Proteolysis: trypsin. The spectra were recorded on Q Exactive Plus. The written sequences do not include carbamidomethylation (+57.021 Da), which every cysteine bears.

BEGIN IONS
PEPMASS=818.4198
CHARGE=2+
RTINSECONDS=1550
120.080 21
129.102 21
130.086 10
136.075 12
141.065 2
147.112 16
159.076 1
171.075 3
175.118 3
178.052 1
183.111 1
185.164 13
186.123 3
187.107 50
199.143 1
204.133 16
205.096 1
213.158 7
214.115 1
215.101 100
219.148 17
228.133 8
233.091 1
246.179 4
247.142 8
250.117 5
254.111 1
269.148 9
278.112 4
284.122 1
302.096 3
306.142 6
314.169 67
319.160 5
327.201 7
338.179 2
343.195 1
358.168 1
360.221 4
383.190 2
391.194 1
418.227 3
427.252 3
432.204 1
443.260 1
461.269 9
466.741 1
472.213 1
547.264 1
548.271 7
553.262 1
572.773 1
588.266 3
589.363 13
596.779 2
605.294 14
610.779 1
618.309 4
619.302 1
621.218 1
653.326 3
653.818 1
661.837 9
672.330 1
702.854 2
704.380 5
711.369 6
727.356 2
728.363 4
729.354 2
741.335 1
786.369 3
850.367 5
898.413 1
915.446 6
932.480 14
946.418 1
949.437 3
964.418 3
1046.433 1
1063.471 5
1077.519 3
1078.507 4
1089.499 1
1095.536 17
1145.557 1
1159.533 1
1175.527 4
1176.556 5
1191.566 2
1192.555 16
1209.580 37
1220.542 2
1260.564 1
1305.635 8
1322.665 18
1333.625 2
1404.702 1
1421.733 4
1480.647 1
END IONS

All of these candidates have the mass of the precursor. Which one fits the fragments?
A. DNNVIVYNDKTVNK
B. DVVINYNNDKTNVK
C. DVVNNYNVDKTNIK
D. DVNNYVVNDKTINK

Option B: DVVINYNNDKTNVK. b and y ions matched: 5 for A, 18 for B, 7 for C and 4 for D.

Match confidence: 99%
Fragment ions: 129.102 y1-18 | 130.086 y1-17 | 136.075 imm. Y | 147.112 y1 | 185.164 VI-28 internal | 186.123 NV-28 internal | 187.107 a2 | 199.143 VV internal | 213.158 VI internal | 214.115 NV internal | 215.101 b2 | 228.133 IN internal | 246.179 y2 | 250.117 NY-28 internal | 278.112 NY internal | 314.169 b3 | 327.201 VIN internal | 343.195 y3-17 | 358.168 NDK internal | 360.221 y3 | 391.194 INY internal | 427.252 b4 | 443.260 y4-18 | 461.269 y4 | 466.741 y8^2+ | 472.213 NNDK internal | 548.271 y9^2+ | 589.363 y5 | 596.779 y10-17^2+ | 605.294 y10^2+ | 653.326 y11-17^2+ | 661.837 y11^2+ | 702.854 y12-17^2+ | 711.369 y12^2+ | 915.446 y8-17 | 932.480 y8 | 1077.519 y9-18 | 1078.507 y9-17 | 1095.536 y9 | 1191.566 y10-18 | 1192.555 y10-17 | 1209.580 y10 | 1305.635 y11-17 | 1322.665 y11 | 1404.702 y12-17 | 1421.733 y12